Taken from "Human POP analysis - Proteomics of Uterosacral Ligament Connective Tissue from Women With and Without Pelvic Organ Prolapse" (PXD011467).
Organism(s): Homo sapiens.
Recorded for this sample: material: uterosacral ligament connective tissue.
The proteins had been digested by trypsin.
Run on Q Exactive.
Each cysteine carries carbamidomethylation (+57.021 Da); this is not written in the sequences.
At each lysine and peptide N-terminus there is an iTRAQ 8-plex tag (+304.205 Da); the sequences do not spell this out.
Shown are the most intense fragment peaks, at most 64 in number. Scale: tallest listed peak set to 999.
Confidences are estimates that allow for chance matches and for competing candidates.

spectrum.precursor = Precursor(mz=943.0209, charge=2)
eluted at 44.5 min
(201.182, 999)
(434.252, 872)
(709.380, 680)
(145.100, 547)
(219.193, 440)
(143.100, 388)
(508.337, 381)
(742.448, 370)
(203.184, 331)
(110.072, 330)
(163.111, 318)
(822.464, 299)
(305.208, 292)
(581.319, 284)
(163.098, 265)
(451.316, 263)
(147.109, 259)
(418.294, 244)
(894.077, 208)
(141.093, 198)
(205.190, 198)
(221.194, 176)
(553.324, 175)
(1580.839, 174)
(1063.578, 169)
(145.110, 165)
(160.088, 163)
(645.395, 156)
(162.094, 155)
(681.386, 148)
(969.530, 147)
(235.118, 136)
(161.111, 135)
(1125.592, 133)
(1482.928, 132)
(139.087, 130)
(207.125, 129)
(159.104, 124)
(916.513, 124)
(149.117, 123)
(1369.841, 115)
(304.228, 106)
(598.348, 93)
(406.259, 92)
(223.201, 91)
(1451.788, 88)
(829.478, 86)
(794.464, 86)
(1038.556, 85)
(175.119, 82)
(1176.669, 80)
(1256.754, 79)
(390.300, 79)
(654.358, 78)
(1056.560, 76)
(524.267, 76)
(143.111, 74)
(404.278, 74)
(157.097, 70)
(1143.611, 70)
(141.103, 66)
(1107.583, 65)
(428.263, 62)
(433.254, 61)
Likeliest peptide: EFQLFSSPHGK
Conf.: confident
Formula: C73[13C]14H133N21[15N]2O23 | Intensity explained: 42% | From protein: Serotransferrin (TF, P02787) | Position in protein: 300-310 | Protein's organism: Homo sapiens
Labelled peaks: 110.072 = immonium H, 305.208 = intact tag, 406.259 = a1, 434.252 = b1, 451.316 = y1, 508.337 = y2, 553.324 = a2, 581.319 = b2, 645.395 = y3, 681.386 = a3, 709.380 = b3, 742.448 = y4, 794.464 = a4, 822.464 = b4, 829.478 = y5, 916.513 = y6, 969.530 = b5, 1038.556 = b6-H2O, 1056.560 = b6, 1063.578 = y7, 1125.592 = b7-H2O, 1176.669 = y8, 1451.788 = y10